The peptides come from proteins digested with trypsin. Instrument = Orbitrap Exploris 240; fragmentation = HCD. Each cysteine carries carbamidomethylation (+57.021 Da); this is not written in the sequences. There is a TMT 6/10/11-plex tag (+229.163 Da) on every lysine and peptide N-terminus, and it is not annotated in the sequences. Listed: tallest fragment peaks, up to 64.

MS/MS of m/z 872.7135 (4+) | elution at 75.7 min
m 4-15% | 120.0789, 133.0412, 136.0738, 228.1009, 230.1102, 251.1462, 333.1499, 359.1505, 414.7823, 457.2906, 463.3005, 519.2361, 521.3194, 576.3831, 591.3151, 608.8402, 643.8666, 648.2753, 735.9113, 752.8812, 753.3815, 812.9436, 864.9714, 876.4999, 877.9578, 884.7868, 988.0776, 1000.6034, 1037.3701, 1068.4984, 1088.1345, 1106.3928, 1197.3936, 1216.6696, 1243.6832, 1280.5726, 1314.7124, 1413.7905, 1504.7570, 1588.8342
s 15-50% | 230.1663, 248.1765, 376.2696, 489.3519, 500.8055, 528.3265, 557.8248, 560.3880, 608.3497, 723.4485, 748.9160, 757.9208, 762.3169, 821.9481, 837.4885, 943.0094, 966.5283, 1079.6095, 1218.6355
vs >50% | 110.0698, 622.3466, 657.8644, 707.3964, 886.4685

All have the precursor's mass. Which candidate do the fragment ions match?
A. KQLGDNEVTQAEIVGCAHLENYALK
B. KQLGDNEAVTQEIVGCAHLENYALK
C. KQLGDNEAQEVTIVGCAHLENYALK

Best fit: B

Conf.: high, 99%
Peak identities: 110.0698 Imm-H | 133.0412 Imm-C(cam) | 136.0738 Imm-Y | 230.1102 int. TQ | 230.1663 whole tag | 251.1462 int. HL | 359.1505 int. TQE | 376.2696 y1 | 414.7823 b3^2+ | 489.3519 y2 | 500.8055 b5^2+ | 557.8248 b6^2+ | 560.3880 y3 | 608.8402 y8^2+ | 622.3466 b7^2+ | 657.8644 b8^2+ | 707.3964 b9^2+ | 723.4485 y4 | 748.9160 b10-H2O^2+ | 752.8812 y11^2+ | 753.3815 y11^2+ M+1 | 757.9208 b10^2+ | 812.9436 b11-H2O^2+ | 821.9481 b11^2+ | 837.4885 y5 | 877.9578 b12-NH3^2+ | 886.4685 b12^2+ | 943.0094 b13^2+ | 966.5283 y6 | 1000.6034 b5 | 1079.6095 y7 | 1216.6696 y8 | 1243.6832 b7 | 1314.7124 b8 | 1413.7905 b9 | 1504.7570 y11